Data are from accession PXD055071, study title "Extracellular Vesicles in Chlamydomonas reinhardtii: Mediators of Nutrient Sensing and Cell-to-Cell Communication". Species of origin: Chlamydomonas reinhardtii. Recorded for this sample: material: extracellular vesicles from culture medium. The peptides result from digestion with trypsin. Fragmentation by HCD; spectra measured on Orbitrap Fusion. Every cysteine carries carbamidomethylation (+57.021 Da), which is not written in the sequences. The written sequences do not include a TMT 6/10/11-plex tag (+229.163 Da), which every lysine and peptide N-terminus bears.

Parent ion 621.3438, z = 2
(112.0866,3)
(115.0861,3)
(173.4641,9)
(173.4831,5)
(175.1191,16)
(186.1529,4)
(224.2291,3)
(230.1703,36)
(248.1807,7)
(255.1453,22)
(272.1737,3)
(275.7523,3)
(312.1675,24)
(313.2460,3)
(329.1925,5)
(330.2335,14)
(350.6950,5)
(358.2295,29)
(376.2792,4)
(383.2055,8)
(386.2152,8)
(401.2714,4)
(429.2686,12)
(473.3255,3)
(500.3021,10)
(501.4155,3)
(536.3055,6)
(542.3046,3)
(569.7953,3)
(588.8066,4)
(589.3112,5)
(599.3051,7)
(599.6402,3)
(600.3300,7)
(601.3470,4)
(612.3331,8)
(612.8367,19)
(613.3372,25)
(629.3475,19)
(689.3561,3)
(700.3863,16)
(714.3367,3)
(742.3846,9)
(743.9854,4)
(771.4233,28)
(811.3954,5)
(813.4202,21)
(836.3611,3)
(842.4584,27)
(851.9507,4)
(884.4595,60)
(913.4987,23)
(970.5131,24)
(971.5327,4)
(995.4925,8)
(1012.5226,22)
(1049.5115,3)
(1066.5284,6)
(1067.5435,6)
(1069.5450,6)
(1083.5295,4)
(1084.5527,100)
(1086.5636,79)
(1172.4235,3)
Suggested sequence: QAAEAAAAGPR (0.99)
Modifications: only the fixed ones | Molecular formula: C49[13C]4H89N16[15N]O17 | Monoisotopic mass: 1240.6727 Da | Precursor mass error: +0.3 ppm | Explained intensity: 57% | Cleavages seen: 10 of 10 | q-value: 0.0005 | Protein match: Protein arginine N-methyltransferase (CHLRE_03g176550v5, A0A2K3DXG2) | Protein positions: 394-404 | Species: Chlamydomonas reinhardtii | Neutral mass: 1240.673 Da | Stretches of unproven order: none
Interpreted peaks: immonium R-17 at 112.0866 | y(1) at 175.1191 | tag ion at 230.1703 | y(2)-17 at 255.1453 | y(2) at 272.1737 | y(3)-17 at 312.1675 | y(3) at 329.1925 | a(1) at 330.2335 | b(1) at 358.2295 | y(4)-17 at 383.2055 | a(2) at 401.2714 | b(2) at 429.2686 | b(3) at 500.3021 | y(6) at 542.3046 | a(4) at 601.3470 | precursor-18^2 at 612.3331 | precursor-17^2 at 612.8367 | y(7) at 613.3372 | b(4) at 629.3475 | b(5) at 700.3863 | y(8) at 742.3846 | b(6) at 771.4233 | y(9) at 813.4202 | b(7) at 842.4584 | y(10) at 884.4595 | b(8) at 913.4987 | b(9) at 970.5131